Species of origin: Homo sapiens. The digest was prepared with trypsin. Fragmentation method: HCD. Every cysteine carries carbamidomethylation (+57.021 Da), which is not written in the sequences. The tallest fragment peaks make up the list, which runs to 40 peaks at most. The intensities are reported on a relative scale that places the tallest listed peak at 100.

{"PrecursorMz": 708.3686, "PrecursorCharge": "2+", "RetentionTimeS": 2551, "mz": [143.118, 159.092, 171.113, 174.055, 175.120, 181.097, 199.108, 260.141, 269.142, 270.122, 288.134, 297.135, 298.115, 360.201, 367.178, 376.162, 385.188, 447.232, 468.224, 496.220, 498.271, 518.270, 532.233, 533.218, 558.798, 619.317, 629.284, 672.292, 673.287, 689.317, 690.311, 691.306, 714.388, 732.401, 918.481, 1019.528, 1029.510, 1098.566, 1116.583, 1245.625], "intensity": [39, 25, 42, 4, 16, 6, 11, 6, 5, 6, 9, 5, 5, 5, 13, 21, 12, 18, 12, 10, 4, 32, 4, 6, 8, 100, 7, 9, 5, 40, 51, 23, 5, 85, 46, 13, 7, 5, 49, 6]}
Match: AVEPTWLTASNAR - firm
Mods: none; Elemental formula: C62H98N18O20; Matched intensity: 72%; Bonds covered: 10 of 12; Protein's organism: Homo sapiens; Residues the ladder does not order: A1-V2, N11-A12
Ions assigned:
- 143.118: a2
- 159.092: immonium W
- 171.113: b2
- 175.120: y1
- 181.097: internal-PT-18
- 199.108: internal-PT
- 260.141: internal-TW-28
- 270.122: internal-TW-18
- 288.134: internal-TW
- 360.201: y3
- 367.178: internal-PTW-18
- 385.188: internal-PTW
- 447.232: y4
- 498.271: internal-PTWL
- 518.270: y5
- 558.798: y10^2+
- 619.317: y6
- 714.388: y7-18
- 732.401: y7
- 918.481: y8
- 1019.528: y9
- 1098.566: y10-18
- 1116.583: y10
- 1245.625: y11